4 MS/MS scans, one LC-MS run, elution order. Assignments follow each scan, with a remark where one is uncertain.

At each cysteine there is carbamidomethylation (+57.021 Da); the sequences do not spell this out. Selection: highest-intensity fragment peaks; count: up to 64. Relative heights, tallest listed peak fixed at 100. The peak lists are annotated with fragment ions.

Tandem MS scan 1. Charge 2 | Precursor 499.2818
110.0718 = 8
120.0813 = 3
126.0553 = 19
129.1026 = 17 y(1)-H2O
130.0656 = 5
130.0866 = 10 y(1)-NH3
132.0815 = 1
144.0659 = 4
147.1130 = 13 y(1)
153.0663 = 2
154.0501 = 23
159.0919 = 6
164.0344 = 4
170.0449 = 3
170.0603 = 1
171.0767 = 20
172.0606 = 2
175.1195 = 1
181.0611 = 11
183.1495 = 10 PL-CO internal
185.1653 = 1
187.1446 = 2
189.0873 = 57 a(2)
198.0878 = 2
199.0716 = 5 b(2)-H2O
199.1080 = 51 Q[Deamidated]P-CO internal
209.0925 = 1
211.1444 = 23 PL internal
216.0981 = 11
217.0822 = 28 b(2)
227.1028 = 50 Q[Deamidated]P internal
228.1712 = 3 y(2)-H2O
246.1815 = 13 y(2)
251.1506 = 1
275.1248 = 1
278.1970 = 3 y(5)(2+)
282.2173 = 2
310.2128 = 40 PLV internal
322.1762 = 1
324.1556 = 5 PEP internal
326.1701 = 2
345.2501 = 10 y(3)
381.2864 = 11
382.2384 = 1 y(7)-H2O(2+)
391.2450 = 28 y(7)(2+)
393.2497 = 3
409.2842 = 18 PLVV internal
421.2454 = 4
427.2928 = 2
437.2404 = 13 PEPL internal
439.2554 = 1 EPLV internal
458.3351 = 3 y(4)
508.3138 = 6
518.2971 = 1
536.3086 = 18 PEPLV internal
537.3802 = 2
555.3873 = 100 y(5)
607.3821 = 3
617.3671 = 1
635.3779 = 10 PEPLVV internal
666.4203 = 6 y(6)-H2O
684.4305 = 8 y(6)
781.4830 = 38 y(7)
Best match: SQ[Deamidated]PEPLVVK (prob. 99%)
Modifications: deamidation on Q2
Error: -0.1 ppm
Source protein: Methanethiol oxidase (SELENBP1, Q13228)
Residues: 371-379
Residues the ladder does not order: S1-Q2

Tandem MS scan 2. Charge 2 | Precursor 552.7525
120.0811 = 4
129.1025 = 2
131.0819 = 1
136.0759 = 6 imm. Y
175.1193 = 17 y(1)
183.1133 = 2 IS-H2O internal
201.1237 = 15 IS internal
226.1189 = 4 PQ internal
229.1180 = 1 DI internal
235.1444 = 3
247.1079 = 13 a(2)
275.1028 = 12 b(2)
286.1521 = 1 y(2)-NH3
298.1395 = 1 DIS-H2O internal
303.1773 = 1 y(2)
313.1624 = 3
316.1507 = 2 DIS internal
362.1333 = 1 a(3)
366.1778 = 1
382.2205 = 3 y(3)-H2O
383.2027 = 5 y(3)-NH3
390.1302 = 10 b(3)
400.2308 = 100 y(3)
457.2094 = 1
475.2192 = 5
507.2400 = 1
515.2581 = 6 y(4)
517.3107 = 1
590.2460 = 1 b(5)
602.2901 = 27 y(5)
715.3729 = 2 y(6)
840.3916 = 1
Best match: [Gln->pyro-Glu]-QYDISDPQR (prob. 99%)
Modifications: cyclisation to pyroglutamate on the N-terminus
Error: +1.9 ppm
Source protein: Methanethiol oxidase (SELENBP1, Q13228)
Residues: 334-342
Residues the ladder does not order: Q1-Y2

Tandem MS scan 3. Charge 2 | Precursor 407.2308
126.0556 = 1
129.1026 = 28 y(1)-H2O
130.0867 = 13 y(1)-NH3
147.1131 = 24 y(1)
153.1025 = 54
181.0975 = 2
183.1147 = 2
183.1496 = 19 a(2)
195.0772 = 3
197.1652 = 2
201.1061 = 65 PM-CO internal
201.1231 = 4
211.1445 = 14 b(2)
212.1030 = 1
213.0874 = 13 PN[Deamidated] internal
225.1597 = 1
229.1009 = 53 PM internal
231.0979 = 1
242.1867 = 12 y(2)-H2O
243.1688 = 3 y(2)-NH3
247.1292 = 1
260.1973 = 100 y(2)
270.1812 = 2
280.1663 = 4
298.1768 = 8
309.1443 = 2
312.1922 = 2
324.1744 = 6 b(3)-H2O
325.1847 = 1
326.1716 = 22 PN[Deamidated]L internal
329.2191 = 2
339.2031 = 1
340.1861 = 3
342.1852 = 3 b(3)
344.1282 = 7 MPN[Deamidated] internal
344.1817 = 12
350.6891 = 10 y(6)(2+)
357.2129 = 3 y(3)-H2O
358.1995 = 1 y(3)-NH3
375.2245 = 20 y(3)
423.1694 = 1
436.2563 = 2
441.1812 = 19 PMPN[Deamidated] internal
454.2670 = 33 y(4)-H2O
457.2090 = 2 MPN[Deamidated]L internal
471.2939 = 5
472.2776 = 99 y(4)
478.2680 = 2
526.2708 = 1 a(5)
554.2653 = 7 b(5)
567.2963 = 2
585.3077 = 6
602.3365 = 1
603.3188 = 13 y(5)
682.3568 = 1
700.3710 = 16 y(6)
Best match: LPMPN[Deamidated]LK (prob. 99%)
Modifications: deamidation on N5
Error: +0.5 ppm
Source protein: Methanethiol oxidase (SELENBP1, Q13228)
Residues: 63-69
Residues the ladder does not order: none

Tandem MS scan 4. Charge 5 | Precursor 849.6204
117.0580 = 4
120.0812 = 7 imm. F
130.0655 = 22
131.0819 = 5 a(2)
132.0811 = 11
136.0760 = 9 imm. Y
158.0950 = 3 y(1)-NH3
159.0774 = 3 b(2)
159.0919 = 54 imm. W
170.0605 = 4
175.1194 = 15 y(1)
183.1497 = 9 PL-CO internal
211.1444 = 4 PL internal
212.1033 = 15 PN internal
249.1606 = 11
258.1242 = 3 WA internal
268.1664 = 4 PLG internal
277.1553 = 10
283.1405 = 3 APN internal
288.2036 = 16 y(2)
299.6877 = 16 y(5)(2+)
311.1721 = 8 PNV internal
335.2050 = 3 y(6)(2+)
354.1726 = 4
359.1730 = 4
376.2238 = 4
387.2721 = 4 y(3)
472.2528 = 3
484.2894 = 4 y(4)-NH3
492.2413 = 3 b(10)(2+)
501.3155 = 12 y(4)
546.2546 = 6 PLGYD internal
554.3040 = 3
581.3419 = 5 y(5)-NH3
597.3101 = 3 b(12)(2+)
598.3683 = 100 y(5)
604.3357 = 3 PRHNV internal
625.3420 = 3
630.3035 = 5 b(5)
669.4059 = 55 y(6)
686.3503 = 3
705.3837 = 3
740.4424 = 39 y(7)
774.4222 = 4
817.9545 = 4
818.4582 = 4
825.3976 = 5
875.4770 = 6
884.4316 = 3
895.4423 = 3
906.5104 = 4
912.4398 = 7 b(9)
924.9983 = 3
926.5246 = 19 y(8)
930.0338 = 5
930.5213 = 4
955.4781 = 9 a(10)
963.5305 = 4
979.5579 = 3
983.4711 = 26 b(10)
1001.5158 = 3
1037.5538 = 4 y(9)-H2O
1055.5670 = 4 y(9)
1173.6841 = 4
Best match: GTWERPGGAAPLGYDFWYQPRHNVMISTEWAAPNVLR picked at isotope +1 (prob. 40%); or GTWERPGGAAPLGYDFWYQPRHN[Deamidated]VMISTEWAAPNVLR (prob. 35%); or GTWERPGGAAPLGYDFWYQ[Deamidated]PRHNVMISTEWAAPNVLR (prob. 15%)
Source protein: Methanethiol oxidase (SELENBP1, Q13228)
Residues: 175-211

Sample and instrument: Species: Homo sapiens. The digestion used trypsin. Precursor fragmentation: HCD.